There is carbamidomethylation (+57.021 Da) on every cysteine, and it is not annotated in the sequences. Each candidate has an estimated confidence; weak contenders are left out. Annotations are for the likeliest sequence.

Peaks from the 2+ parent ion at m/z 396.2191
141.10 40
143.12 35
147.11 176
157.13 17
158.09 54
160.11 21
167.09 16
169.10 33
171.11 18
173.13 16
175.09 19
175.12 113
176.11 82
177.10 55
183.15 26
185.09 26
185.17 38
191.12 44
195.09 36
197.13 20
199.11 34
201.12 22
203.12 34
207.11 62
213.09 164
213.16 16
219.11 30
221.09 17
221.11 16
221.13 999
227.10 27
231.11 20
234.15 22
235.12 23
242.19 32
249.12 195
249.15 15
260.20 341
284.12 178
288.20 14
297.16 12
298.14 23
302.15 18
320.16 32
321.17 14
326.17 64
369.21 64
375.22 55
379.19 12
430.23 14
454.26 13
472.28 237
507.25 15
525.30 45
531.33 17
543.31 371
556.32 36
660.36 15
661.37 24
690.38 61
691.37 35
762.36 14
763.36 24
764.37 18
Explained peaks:
m/z 141.10: internal-AP-CO
m/z 147.11: y1
m/z 169.10: internal-AP
m/z 185.09: internal-PD-CO
m/z 191.12: internal-FA-CO
m/z 213.09: internal-PD
m/z 219.11: internal-FA
m/z 221.13: a2
m/z 231.11: b2-H2O
m/z 242.19: y2-H2O
m/z 249.12: b2
m/z 260.20: y2
m/z 284.12: internal-APD
m/z 302.15: b3-H2O
m/z 320.16: b3
m/z 326.17: internal-PDL
m/z 375.22: y3
m/z 454.26: y4-H2O
m/z 472.28: y4
m/z 525.30: y5-H2O
m/z 543.31: y5
m/z 690.38: y6
Plausible peptides:
1. TFAPDLK [99%]
PTMs: none | Theoretical neutral mass: 790.4225 Da | Error: +1.4 ppm | Matched intensity: 72% | Bonds covered: 6 of 6 | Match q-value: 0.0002 | Observed mass: 790.424 Da | Stretches of unproven order: none

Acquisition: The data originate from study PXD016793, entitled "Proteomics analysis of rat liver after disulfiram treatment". The analysed material came from Rattus norvegicus. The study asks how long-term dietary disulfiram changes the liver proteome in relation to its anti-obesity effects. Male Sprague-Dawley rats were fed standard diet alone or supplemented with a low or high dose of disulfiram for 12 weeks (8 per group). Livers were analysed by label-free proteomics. Conditions of this sample: strain: Sprague-Dawley; material: liver; treatment: disulfiram; dose: 100 mg/kg body weight; medium: standard diet; time: 12 weeks. Peptides were produced with trypsin as the protease. These are HCD spectra acquired on Q Exactive.